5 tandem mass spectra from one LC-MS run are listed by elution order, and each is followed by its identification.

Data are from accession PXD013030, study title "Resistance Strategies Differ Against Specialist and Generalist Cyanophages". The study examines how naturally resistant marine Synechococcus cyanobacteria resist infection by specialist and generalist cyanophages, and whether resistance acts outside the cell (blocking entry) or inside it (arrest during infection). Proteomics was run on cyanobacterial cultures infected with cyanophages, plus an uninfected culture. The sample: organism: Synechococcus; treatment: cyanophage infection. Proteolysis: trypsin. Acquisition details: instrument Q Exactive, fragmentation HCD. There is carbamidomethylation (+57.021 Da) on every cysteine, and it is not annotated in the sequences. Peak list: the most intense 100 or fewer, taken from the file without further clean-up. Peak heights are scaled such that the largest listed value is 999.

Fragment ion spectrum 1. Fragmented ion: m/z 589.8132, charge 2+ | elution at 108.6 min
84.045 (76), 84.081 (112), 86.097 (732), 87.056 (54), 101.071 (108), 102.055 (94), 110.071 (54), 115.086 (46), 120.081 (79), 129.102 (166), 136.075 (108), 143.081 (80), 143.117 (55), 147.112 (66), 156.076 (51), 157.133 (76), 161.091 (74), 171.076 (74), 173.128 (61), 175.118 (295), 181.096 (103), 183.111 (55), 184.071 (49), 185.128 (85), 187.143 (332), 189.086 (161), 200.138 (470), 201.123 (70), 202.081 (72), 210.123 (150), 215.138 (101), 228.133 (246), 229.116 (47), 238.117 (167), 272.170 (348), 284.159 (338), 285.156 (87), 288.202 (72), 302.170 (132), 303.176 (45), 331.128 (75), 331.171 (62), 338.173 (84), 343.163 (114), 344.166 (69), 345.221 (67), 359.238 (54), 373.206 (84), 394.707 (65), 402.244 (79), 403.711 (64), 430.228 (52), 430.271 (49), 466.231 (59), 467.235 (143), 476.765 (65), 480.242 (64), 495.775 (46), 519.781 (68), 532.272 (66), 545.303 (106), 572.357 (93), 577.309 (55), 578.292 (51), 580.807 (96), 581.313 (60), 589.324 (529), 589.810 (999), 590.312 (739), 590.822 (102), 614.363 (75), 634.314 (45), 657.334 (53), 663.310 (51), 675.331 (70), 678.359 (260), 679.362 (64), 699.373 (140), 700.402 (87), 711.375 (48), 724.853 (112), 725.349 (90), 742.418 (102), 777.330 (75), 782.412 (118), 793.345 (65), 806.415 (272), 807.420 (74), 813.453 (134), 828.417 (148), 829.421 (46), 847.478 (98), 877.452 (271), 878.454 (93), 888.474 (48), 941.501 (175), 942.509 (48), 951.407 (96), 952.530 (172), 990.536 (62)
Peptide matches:
  STLAQTM[Oxidation]AALR, 0.99
Peak labels:
- prec 2+, 589.81
- prec 2+ M+1, 590.31
- immonium L/I, 86.10
- b3-H2O, 284.16
- y1, 175.12
- y7, 806.42
- y8, 877.45
- y6, 678.36
- b2, 189.09
- y8-CH4SO, 813.45
- b3, 302.17
- immonium Q, 101.07
- y7-CH4SO, 742.42
- prec-H2O 2+, 580.81
- y8 M+1, 878.45
- b4, 373.21
- immonium Q-NH3, 84.05
- y6-CH4SO, 614.36
- y7 M+1, 807.42
- a2, 161.09
- b2-H2O, 171.08
- y2, 288.20
- y7-H2O 2+, 394.71
- y6 M+1, 679.36
- y7 2+, 403.71
- y6-NH3 2+, 331.17
- y9, 990.54
- prec-H2O 2+ M+1, 581.31
- y5, 577.31
- y3, 359.24
- y8-H2O 2+, 430.23
- y4, 430.27
- y9 2+, 495.78
- b3 M+1, 303.18

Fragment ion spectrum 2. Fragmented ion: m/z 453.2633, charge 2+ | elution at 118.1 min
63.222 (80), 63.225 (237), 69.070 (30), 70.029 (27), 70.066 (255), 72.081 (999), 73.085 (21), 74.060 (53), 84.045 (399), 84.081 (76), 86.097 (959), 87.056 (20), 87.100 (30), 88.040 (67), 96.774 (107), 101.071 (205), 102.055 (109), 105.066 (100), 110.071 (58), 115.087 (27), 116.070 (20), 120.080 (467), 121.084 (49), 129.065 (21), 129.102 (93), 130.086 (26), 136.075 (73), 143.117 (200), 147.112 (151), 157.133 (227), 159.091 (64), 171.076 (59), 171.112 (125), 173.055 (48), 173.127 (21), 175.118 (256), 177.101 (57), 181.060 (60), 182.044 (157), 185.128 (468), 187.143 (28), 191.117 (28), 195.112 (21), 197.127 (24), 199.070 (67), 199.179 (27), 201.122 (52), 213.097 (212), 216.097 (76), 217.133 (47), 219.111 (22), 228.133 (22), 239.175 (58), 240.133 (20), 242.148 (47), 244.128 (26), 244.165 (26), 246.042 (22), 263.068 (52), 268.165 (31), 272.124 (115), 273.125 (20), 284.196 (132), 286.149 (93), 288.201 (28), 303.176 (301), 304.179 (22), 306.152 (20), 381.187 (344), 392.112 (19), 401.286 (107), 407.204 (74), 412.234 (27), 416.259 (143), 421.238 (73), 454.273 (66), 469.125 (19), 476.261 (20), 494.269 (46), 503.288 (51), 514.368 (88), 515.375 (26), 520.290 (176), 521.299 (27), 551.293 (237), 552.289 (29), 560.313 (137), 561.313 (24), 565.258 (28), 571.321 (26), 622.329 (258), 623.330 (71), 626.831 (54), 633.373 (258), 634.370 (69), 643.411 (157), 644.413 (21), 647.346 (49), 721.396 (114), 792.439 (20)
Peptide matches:
  LAVAGLPAHG, 0.99
Peak labels:
- immonium V, 72.08
- immonium L/I, 86.10
- b2, 185.13
- y4, 381.19
- y7, 622.33
- immonium P, 70.07
- y6, 551.29
- a2, 157.13
- y2, 213.10
- int(AG-CO), 101.07
- int(AV-CO), 143.12
- b3, 284.20
- int(AV), 171.11
- y8, 721.40
- y7 M+1, 623.33
- immonium H, 110.07
- int(AVA), 242.15
- y5, 494.27
- int(GLP), 268.17
- immonium L/I M+1, 87.10
- int(VAG), 228.13
- immonium V M+1, 73.09
- int(AG), 129.07
- y9, 792.44
- int(PAH), 306.15

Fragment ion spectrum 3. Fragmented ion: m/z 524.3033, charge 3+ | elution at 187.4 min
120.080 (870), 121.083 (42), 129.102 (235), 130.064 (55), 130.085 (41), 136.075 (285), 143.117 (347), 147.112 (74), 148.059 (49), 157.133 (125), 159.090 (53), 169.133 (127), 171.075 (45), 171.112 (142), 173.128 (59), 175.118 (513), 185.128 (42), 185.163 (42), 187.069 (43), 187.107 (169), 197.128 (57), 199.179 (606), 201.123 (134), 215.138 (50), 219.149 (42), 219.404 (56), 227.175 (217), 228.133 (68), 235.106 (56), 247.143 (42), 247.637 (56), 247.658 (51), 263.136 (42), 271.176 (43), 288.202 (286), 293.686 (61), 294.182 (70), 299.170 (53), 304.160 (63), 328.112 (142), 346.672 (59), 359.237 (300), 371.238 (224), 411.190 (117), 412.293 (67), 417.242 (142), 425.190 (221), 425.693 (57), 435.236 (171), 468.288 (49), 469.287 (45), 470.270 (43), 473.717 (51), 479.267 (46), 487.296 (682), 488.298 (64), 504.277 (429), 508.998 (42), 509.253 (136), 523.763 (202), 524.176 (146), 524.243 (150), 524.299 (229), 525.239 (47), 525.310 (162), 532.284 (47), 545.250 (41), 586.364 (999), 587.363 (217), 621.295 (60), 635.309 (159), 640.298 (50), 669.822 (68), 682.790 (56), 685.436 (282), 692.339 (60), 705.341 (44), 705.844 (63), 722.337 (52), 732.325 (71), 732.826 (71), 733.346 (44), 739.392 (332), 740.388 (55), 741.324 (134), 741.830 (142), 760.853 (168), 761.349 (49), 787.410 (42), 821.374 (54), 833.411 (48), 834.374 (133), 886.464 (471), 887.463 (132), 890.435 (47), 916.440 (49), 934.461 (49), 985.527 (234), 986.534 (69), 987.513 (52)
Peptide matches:
  KLGLPDDFVVQAIR, 0.99
Peak labels:
- y5, 586.36
- immonium F, 120.08
- y4, 487.30
- y1, 175.12
- b8, 886.46
- b7, 739.39
- y3, 359.24
- y2, 288.20
- y6, 685.44
- b9, 985.53
- prec 3+, 524.30
- y5 M+1, 587.36
- int(PDD), 328.11
- b8 M+1, 887.46
- b9 M+1, 986.53
- b4, 412.29
- y4 M+1, 488.30
- y5 2+, 293.69
- int(VQA), 299.17
- y4-H2O, 469.29
- y4-NH3, 470.27
- y2-NH3, 271.18
- immonium F M+1, 121.08

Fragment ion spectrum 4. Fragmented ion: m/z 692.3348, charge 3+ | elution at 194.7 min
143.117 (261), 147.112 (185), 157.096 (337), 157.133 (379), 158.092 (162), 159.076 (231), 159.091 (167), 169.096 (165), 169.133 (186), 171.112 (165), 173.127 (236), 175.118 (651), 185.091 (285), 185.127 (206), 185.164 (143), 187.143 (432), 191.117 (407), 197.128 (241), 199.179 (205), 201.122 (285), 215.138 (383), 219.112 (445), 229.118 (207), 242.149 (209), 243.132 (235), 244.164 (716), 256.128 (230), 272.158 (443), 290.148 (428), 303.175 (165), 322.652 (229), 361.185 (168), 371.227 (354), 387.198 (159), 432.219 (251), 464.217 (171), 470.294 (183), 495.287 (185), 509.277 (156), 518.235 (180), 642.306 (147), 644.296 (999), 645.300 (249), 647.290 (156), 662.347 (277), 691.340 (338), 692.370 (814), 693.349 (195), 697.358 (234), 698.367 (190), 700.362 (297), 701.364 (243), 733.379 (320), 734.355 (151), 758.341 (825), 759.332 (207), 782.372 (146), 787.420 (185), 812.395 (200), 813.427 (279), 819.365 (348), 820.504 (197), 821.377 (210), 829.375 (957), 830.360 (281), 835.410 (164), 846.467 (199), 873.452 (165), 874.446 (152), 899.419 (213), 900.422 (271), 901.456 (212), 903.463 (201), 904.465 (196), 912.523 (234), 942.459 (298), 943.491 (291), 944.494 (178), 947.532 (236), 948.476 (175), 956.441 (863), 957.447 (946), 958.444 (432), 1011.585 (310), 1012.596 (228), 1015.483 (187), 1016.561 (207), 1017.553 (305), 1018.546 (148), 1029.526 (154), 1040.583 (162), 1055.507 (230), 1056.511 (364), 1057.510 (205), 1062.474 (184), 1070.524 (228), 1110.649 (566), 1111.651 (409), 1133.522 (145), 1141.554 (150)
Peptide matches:
  AFAAMAELEAGAIANPDEQR, 0.99
Peak labels:
- y5, 644.30
- y7, 829.38
- y6, 758.34
- y1, 175.12
- b2, 219.11
- b3, 290.15
- a2, 191.12
- y8, 942.46
- y3, 432.22
- y5 M+1, 645.30
- y5 2+, 322.65
- y10, 1070.52
- int(GAI), 242.15
- b4, 361.19
- y2, 303.18
- y1-NH3, 158.09
- y11, 1141.55
- b12, 1133.52

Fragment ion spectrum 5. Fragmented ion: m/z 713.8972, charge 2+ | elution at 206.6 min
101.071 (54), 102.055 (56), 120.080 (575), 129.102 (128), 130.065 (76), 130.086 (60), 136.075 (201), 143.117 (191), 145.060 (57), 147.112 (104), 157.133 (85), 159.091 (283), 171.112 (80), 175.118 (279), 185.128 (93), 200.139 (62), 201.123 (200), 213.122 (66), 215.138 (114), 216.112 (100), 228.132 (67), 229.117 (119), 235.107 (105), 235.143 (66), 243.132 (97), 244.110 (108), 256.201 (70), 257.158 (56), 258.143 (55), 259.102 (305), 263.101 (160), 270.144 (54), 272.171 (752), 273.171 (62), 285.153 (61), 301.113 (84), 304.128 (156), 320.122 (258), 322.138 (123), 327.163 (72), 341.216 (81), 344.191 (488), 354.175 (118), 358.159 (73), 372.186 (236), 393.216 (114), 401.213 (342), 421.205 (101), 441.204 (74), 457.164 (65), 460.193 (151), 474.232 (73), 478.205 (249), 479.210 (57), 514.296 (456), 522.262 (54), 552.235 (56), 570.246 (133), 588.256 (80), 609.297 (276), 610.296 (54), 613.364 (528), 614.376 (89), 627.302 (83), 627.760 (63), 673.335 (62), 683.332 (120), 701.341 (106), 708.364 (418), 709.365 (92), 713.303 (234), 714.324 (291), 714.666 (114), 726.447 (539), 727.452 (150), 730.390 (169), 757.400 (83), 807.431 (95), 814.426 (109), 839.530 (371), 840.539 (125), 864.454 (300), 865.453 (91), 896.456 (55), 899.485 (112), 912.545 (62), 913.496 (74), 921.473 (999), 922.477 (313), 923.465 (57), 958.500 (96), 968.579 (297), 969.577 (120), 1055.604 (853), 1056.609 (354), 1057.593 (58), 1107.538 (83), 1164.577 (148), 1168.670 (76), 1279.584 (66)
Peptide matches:
  SGGGLSELLVLEPR, 0.99
Peak labels:
- y9, 1055.60
- y2, 272.17
- y6, 726.45
- y5, 613.36
- a5, 344.19
- y4, 514.30
- y7, 839.53
- y9 M+1, 1056.61
- y3, 401.21
- b4, 259.10
- y8, 968.58
- y1, 175.12
- b5, 372.19
- y6 M+1, 727.45
- b7-H2O, 570.25
- y7 M+1, 840.54
- y8 M+1, 969.58
- b8-H2O, 683.33
- b5-H2O, 354.18
- b9, 814.43
- b8, 701.34
- b7, 588.26
- b6-H2O, 441.20
- b10, 913.50
- int(GGL), 228.13
- y2 M+1, 273.17
- int(GGGL), 285.15
- b2, 145.06
- immonium E, 102.06
- int(GLS), 258.14